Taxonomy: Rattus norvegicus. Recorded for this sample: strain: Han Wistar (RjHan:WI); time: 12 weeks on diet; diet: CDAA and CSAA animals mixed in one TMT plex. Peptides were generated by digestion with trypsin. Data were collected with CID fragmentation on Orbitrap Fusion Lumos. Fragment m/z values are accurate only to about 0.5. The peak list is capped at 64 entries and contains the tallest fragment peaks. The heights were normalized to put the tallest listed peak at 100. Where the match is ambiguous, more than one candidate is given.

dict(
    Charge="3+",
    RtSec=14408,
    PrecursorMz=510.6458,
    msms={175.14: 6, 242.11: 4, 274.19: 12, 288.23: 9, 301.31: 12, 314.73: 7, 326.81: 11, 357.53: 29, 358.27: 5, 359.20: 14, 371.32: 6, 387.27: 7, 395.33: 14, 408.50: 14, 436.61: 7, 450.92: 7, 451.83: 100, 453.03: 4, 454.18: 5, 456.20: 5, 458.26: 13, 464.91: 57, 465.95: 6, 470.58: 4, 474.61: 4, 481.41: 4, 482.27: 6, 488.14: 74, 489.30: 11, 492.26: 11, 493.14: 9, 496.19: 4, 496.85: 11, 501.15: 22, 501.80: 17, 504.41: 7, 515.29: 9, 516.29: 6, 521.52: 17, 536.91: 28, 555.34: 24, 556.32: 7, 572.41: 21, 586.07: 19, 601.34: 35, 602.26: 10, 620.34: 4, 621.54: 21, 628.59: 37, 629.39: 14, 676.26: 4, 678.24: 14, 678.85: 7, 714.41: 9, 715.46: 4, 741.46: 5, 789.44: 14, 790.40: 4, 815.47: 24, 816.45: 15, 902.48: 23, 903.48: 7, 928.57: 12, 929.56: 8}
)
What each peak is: 175.14 -> y1; 274.19 -> y2; 314.73 -> y6++; 359.20 -> b1; 371.32 -> y7++; 387.27 -> y3; 395.33 -> b5++; 451.83 -> b6++; 458.26 -> y4; 515.29 -> y5; 536.91 -> b8++; 572.41 -> b9++; 628.59 -> y6 or b10++; 676.26 -> b4; 741.46 -> y7; 789.44 -> b5; 790.40 -> b5 isotope; 902.48 -> b6; 903.48 -> b6 isotope
Best match: [TMT6plex]-ESVMIIIGALVR 99%
Elemental formula: C66[13C]4H125N16[15N]O18S | Theoretical neutral mass: 1528.9214 Da | Precursor error: -3.8 ppm | Explained intensity: 35% | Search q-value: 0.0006 | Protein match: Microsomal triglyceride transfer protein large subunit (Mttp, D4A1W8) | Location: 426-437 | Species: Rattus norvegicus